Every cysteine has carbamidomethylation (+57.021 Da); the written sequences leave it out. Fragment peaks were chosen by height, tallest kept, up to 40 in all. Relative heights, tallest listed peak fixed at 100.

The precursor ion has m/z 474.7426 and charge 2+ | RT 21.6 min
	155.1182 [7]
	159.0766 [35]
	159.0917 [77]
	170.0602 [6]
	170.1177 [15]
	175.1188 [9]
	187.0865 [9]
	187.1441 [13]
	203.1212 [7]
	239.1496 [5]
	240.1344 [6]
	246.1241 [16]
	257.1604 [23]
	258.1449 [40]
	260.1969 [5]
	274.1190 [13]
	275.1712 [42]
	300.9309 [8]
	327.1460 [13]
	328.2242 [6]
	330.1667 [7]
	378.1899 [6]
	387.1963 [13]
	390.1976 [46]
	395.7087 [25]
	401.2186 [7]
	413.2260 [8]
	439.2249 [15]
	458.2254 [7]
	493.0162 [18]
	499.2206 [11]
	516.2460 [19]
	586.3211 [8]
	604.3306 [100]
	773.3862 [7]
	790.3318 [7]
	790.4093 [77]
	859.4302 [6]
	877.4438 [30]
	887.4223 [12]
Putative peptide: ASWK[hydroxyisobutyryl]DQK
How sure: 0.90
PTMs: hydroxyisobutyrylation on K4
Formula: C42H65N11O14
Intensity explained: 80%
Cleavages seen: 5 of 6
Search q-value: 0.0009
Fragment annotation: [(159.08, "b2"), (159.09, "imm W"), (246.12, "internal-SW-28"), (257.16, "y2-18"), (258.14, "y2-17"), (274.12, "internal-SW"), (275.17, "y2"), (327.15, "b3-18"), (330.17, "internal-K[hydroxyisobutyryl]D"), (387.20, "y5-17^2+"), (390.20, "y3"), (395.71, "y5^2+"), (401.22, "internal-WK[hydroxyisobutyryl]"), (439.22, "y6^2+"), (458.23, "internal-K[hydroxyisobutyryl]DQ"), (516.25, "internal-WK[hydroxyisobutyryl]D"), (586.32, "y4-18"), (604.33, "y4"), (773.39, "y5-17"), (790.41, "y5"), (859.43, "y6-18"), (877.44, "y6")]

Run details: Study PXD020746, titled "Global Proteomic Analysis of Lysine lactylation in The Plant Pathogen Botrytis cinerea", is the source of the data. Proteome-wide survey of lysine lactylation in the necrotrophic plant pathogen Botrytis cinerea. Mycelial proteins from a pooled set of cultures were digested, lactylated peptides were enriched with a pan anti-lactyllysine antibody and identified by LC-MS/MS; there is no comparison between conditions. Sample conditions: organism: Botrytis cinerea; strain: B05.10; material: mycelium; genotype: wild type; medium: YEPD; extract: anti-lactyllysine enriched tryptic peptides. Protease used: trypsin. The instrument in this experiment was Q Exactive HF; ions were fragmented by HCD.